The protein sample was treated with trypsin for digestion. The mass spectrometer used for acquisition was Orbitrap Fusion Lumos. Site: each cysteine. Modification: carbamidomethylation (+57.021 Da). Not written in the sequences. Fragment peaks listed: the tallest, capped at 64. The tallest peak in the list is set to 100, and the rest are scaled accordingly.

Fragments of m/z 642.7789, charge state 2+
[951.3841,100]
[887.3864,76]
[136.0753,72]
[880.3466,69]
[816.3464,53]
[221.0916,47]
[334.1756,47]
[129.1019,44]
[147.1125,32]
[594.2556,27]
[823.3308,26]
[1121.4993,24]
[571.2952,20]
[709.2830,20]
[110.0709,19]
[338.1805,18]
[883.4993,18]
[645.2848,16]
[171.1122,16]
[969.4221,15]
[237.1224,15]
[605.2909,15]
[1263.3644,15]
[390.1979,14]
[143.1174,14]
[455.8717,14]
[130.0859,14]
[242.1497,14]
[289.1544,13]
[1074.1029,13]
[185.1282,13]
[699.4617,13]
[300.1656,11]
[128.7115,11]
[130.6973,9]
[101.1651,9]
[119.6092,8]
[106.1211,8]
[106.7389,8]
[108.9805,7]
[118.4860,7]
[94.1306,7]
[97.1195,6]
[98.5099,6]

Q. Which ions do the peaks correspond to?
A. 129.1019 [y(1)-H2O], 130.0859 [y(1)-NH3], 136.0753 [immonium Y], 143.1174 [int GI-CO], 147.1125 [y(1)], 171.1122 [int GI], 185.1282 [int IA], 221.0916 [b(2)], 242.1497 [int GIA], 334.1756 [b(3)], 390.1979 [y(3)], 594.2556 [y(5)], 645.2848 [y(6)-CH4SO], 709.2830 [y(6)], 816.3464 [y(8)-CH4SO], 823.3308 [y(7)], 880.3466 [y(8)], 887.3864 [y(9)-CH4SO], 951.3841 [y(9)], 1121.4993 [y(11)]

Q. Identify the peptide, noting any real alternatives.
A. YGIAGNDGM[Oxidation]NEK - high

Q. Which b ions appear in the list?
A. b2 and b3.

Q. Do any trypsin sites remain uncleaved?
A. None.

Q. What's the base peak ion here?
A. The m/z 951.3841 peak is y(9), meaning the last 9 residues (AGNDGMNEK), charge 1+.